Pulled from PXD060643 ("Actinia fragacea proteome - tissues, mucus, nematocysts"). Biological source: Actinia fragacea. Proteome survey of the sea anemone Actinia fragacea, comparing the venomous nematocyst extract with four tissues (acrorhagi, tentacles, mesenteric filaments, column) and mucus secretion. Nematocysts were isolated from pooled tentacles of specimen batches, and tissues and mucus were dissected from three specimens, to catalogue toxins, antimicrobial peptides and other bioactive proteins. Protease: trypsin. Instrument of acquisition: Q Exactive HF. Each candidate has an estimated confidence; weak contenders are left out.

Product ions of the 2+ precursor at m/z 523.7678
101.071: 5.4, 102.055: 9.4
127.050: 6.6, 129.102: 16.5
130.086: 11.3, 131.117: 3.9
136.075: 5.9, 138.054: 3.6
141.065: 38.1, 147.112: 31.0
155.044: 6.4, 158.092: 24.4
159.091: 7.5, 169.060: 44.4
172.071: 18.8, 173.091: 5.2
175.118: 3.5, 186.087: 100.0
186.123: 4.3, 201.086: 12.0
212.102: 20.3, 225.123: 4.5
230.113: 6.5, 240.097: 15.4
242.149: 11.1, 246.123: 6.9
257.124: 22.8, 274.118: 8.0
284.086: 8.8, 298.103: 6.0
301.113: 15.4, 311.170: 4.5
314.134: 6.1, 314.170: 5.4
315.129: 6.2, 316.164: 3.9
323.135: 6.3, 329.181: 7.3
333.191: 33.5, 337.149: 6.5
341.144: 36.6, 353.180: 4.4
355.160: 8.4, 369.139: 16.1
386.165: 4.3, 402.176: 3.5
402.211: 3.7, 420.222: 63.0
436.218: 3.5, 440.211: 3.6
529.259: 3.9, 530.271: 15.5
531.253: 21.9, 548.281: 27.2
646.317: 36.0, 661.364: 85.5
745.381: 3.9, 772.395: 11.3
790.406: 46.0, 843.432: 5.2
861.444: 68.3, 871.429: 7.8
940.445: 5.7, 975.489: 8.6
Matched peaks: y1 147.11, y2 333.19, y3 420.22, y4 548.28, y5 661.36, y6 790.41, y7 861.44, y8 975.49, b2 186.09, b3 257.12, b4 386.17, y1-H2O 129.10, y1-NH3 130.09, y2-NH3 316.16, y3-H2O 402.21, y4-H2O 530.27, y4-NH3 531.25, y6-H2O 772.40, y7-H2O 843.43, b2-NH3 169.06, b3-NH3 240.10, b4-NH3 369.14, a2 158.09, internal-AE-CO 173.09, internal-AE 201.09, internal-LQ 242.15, internal-SW-CO 246.12, internal-SW 274.12, internal-LQS-H2O 311.17, internal-AEL 314.17, internal-NAE 315.13, internal-LQS 329.18, internal-QSW 402.18, imm(Q) 101.07, imm(E) 102.06, imm(W) 159.09
Proposed peptides:
1) ANAELQSWK - 99%
Theoretical neutral mass: 1045.5193 Da | Precursor mass error: +1.7 ppm | Explained intensity: 73% | Protein: Myosin heavy chain, striated muscle-like isoform X1 (LOC116299520, A0A6P8IE54)